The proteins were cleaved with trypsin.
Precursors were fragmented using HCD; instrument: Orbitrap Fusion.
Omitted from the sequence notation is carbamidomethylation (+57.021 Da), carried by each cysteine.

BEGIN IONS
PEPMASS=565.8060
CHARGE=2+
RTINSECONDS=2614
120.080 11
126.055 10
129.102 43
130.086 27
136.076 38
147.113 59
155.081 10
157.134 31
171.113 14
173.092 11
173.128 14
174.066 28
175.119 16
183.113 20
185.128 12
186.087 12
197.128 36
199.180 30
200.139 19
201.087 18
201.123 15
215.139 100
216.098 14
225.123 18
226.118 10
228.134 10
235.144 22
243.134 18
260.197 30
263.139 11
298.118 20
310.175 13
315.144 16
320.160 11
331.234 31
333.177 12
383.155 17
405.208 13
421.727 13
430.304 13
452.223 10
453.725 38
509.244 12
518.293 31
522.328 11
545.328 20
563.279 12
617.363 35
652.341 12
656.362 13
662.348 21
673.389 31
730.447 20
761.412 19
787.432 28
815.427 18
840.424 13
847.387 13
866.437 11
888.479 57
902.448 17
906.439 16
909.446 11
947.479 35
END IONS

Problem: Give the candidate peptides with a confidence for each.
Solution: ELTNQDVALK [99%]

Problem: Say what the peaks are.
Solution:
129.102 y1-H2O
130.086 y1-NH3
147.113 y1
215.139 a2
225.123 b2-H2O
243.134 b2
260.197 y2
331.234 y3
430.304 y4
545.328 y5
656.362 y6-NH3
673.389 y6
787.432 y7
888.479 y8

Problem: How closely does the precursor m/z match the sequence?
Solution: Theoretical m/z = 565.8062, thus error = -0.4 ppm.